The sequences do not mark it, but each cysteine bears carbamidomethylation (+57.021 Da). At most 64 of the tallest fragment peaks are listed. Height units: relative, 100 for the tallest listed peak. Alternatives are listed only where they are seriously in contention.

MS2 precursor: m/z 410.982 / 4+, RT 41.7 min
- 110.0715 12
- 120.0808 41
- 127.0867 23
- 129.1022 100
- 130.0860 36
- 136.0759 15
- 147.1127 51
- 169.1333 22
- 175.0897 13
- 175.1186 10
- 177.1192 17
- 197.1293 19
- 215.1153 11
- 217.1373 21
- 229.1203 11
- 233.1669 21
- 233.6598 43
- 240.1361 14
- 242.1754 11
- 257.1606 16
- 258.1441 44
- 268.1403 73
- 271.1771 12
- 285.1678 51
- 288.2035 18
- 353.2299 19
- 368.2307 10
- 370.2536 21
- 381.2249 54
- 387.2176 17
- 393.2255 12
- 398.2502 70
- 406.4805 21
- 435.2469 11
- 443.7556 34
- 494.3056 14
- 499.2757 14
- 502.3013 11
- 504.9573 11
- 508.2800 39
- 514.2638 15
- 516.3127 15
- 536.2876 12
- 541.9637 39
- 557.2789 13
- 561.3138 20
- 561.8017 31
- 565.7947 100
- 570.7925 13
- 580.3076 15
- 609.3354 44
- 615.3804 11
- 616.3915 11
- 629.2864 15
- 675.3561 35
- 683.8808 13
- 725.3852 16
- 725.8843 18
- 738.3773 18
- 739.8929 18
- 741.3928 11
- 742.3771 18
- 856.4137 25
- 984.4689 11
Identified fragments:
147.11 y1
502.30 y4
387.22 y6^2+
443.76 y7^2+
508.28 y8^2+
565.79 y9^2+
504.96 y12^3+
285.17 b2
398.25 b3
683.88 b11^2+
129.10 y1-H2O
130.09 y1-NH3
257.16 y2-H2O
258.14 y2-NH3
435.25 y7-NH3^2+
499.28 y8-H2O^2+
557.28 y9-NH3^2+
268.14 b2-NH3
381.22 b3-NH3
494.31 b4-NH3
609.34 b5-NH3
738.38 b6-NH3
561.31 b9-H2O^2+
561.80 b9-NH3^2+
675.36 b11-NH3^2+
370.25 a3
406.48 precursor-H2O^4+
229.12 internal ID
514.26 internal DEIR
Match: QRIIDEIRDLNQK
Posterior probability: 99%
PTMs: none | Calculated mass: 1639.9006 Da | Share of listed intensity explained: 62% | Order not fixed by the main ion series: R8-D9, L10-N11

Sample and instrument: Organisms in this study: Homo sapiens and Mus musculus. Sample conditions: strain: C57BL/6; material: cerebellum; genotype: wild type; extract: whole tissue lysate (8 M urea); method: Orbitrap Exploris 480. The peptides result from digestion with trypsin. Precursor fragmentation: HCD.